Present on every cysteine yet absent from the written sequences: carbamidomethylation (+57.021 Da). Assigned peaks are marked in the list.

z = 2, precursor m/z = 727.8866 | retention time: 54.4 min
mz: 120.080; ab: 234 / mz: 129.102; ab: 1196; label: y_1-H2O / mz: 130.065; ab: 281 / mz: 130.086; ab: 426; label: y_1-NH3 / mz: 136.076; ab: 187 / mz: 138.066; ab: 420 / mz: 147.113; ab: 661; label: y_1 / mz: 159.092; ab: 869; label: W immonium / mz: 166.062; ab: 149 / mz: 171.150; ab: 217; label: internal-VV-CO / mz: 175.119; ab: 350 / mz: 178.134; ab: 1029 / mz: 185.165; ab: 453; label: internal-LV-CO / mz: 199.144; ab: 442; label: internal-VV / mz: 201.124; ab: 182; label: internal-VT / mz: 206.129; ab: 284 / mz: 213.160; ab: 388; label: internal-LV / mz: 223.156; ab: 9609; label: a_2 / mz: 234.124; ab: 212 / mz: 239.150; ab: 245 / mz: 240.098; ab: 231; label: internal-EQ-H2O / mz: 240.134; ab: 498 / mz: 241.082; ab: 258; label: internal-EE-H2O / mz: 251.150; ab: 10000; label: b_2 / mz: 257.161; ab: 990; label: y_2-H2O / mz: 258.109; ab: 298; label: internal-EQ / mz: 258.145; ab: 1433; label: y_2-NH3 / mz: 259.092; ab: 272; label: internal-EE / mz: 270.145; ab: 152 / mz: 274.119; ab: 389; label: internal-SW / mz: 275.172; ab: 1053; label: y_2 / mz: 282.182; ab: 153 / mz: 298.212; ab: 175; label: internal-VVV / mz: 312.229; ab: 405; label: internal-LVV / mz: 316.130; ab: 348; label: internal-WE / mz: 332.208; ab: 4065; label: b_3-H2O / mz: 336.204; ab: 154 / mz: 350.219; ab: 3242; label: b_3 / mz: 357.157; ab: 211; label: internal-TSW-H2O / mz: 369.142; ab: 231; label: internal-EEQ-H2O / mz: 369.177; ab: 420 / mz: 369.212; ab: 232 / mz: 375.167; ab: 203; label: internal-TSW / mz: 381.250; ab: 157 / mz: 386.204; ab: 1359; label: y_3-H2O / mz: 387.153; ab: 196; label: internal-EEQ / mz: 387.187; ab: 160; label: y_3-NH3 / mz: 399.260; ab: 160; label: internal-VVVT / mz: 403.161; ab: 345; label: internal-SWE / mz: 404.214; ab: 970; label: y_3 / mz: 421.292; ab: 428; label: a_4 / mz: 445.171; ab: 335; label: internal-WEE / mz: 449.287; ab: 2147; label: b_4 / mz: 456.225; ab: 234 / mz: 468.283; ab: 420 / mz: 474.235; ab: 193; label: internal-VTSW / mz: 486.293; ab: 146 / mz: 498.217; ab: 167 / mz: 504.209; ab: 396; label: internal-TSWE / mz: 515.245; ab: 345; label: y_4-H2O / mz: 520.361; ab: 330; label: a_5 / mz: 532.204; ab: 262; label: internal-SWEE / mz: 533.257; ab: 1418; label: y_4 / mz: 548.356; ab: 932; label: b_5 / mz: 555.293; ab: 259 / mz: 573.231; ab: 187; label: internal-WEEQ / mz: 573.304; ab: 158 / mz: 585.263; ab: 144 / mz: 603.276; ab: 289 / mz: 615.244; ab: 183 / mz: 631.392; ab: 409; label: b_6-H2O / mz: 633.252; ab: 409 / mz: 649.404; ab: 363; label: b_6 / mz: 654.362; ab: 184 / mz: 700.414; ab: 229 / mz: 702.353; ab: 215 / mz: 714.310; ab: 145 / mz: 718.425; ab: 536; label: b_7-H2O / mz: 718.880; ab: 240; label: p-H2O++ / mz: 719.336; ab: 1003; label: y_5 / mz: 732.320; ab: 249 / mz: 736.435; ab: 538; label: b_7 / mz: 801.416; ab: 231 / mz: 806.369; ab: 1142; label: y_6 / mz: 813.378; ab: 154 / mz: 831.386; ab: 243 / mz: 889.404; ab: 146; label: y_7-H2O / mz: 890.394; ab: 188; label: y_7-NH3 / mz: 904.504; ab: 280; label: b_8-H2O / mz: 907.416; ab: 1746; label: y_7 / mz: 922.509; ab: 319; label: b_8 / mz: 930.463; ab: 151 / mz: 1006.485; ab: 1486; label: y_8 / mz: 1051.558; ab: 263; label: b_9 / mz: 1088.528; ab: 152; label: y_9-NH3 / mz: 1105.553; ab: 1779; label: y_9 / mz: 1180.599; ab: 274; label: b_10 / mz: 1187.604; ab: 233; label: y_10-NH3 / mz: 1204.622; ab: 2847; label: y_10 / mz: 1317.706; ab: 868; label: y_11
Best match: HLVVVTSWEEQK
Reliability: 99%
Mods: none | Explained intensity: 87% | Cleavages seen: 11 of 11 | Protein: Asialoglycoprotein receptor 1 (ASGR1, P07306) | Species: Homo sapiens

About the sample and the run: The biological source of the sample is Homo sapiens. Recorded for this sample: clinical group: histologically normal; time: fetal; material: liver; extract: basic reversed-phase peptide fractionation; method: basic reversed-phase fractionation, LTQ Orbitrap Elite; fraction: 16. MS/MS fragmentation: HCD.